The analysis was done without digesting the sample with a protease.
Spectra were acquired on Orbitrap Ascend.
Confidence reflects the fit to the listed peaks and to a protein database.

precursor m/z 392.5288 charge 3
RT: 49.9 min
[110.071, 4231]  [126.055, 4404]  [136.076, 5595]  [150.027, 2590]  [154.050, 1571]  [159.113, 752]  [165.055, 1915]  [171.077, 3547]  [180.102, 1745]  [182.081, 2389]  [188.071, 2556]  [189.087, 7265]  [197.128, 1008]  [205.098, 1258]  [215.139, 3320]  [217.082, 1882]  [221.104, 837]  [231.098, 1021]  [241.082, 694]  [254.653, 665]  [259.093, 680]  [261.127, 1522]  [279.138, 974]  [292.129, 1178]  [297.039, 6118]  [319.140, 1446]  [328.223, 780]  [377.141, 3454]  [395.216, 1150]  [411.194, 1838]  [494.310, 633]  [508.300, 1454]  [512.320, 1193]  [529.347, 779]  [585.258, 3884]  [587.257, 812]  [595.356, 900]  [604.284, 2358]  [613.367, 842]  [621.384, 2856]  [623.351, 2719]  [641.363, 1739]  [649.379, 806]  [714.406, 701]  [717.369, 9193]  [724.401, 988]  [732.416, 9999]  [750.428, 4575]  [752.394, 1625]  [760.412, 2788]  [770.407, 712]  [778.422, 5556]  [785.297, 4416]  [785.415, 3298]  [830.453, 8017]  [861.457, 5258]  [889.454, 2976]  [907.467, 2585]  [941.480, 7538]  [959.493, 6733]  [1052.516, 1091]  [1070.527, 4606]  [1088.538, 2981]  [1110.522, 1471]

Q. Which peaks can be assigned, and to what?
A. y1 +Y at 182.081, y2 +H at 319.140, y4 +RE at 604.284, y5 +L at 717.369, y6 +L at 830.453, y7 +E at 959.493, y8 +E at 1088.538, b2 +SE at 217.082, y4-NH3 at 587.257, y7-H2O at 941.480, y8-H2O at 1070.527, a2 at 189.087, int. ELLR at 512.320, imm. H at 110.071, imm. Y at 136.076

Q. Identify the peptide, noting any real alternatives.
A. SEELLREHY (0.99)

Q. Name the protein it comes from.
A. Nucleoside diphosphate kinase 3 (NME3, Q13232), residues 61 to 69.